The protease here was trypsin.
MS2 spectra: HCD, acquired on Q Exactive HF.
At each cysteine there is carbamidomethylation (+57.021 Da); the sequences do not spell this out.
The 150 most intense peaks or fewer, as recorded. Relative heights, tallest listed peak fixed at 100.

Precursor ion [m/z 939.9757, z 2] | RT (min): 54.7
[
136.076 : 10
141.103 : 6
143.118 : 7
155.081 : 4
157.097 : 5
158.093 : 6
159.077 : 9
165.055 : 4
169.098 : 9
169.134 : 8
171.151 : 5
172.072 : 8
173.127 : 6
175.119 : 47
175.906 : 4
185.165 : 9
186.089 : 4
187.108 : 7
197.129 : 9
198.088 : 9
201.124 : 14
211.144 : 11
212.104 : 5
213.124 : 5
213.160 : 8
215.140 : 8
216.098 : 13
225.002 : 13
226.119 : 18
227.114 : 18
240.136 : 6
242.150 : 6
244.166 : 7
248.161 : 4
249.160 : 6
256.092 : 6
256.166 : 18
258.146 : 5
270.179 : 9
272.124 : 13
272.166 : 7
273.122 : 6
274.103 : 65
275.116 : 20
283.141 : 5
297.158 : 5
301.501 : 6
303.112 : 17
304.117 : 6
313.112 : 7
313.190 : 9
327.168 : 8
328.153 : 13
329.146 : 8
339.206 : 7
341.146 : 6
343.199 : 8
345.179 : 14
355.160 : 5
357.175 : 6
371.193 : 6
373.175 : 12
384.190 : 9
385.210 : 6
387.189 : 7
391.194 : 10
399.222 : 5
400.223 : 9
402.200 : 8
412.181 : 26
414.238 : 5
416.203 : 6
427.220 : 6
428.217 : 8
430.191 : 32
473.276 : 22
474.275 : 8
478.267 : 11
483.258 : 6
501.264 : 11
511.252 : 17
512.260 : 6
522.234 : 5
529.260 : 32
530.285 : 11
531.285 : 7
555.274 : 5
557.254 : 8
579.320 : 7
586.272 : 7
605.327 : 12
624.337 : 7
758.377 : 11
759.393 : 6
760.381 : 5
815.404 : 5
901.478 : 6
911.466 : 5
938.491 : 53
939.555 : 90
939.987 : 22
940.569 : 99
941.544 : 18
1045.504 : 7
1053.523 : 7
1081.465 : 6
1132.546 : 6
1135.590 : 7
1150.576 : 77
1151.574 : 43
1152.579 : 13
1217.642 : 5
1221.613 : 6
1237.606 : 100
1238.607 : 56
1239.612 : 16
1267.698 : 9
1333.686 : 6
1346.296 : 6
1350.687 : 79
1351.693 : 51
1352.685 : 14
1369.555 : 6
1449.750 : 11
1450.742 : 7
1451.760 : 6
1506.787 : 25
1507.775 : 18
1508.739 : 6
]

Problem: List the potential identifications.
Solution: TGDVGVISPDGYLTLTDR
Match confidence: 99%

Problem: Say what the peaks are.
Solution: Imm-Y 136.076, int VG 157.097, y1-17 158.093, b2 159.077, int IS-28 173.127, y1 175.119, int VI-28 185.165, int LT-18 197.129, int IS 201.124, int VI 213.160, int LT 215.140, b3-18 256.092, int VGV 256.166, int GVI 270.179, int GDV 272.124, y2-17 273.122, b3 274.103, int GDVG 329.146, a4 345.179, b4-18 355.160, int DVGV 371.193, b4 373.175, y3 391.194, a5 402.200, b5-18 412.181, b5 430.191, a6 501.264, b6-18 511.252, b6 529.260, y5 605.327, b7-18 624.337, y9 1053.523, y10 1150.576, y10 13C 1151.574, y10 13C2 1152.579, y11 1237.606, y11 13C 1238.607, y11 13C2 1239.612, y12 1350.687, y12 13C 1351.693, y12 13C2 1352.685, y13 1449.750, y13 13C 1450.742, y14 1506.787